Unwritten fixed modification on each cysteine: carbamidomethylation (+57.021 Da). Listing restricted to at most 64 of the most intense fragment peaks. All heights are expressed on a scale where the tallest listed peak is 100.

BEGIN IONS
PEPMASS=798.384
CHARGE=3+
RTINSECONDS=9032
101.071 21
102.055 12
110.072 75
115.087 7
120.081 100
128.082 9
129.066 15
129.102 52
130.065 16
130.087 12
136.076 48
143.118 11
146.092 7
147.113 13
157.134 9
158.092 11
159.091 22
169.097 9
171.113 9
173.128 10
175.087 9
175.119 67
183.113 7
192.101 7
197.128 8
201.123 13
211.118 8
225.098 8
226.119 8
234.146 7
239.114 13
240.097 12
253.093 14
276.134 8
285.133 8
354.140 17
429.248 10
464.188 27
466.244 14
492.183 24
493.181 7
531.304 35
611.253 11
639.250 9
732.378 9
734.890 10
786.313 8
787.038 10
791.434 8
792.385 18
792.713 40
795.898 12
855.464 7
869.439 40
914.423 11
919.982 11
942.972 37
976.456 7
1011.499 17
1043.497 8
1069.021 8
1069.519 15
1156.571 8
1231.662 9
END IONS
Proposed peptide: QQDHFFQAAFLEERDAWVR [probable]
Calculated monoisotopic mass: 2392.1349 Da | Intensity explained: 61% | Taxon: Homo sapiens | Stretches of unproven order: Q7-E12, E13-D15, A16-V18
Explained peaks: 175.119 (y1+ +R), 531.304 (y4+ +AWV), 466.244 (y7++ +ERD), 795.898 (y13++), 869.439 (y14++ +F), 942.972 (y15++ +F), 1011.499 (y16++ +H), 1069.021 (y17++ +D), 158.092 (y1-NH3+), 1043.497 (y8-NH3+), 1156.571 (y9-NH3+), 239.114 (b2-H2O+), 240.097 (b2-NH3+), 354.140 (b3-H2O+), 492.183 (b4-NH3+), 639.250 (b5-NH3+), 786.313 (b6-NH3+), 101.071 (a1+), 792.385 (prec-H2O+++), 792.713 (prec-NH3+++), 225.098 (int(DH-CO)), 253.093 (int(DH)), 276.134 (int(FQ)), 285.133 (int(HF)), 102.055 (imm. E), 110.072 (imm. H), 120.081 (imm. F), 159.091 (imm. W), 1069.519 (y17++ isotope)

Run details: The sample derives from Homo sapiens. Sample details: material: peripheral blood mononuclear cells; treatment: inflammatory stimulation; extract: cytoplasmic protein fraction; method: Q Exactive, shotgun LC-MS/MS. The proteins underwent trypsin digestion. For these spectra the fragmentation method was HCD.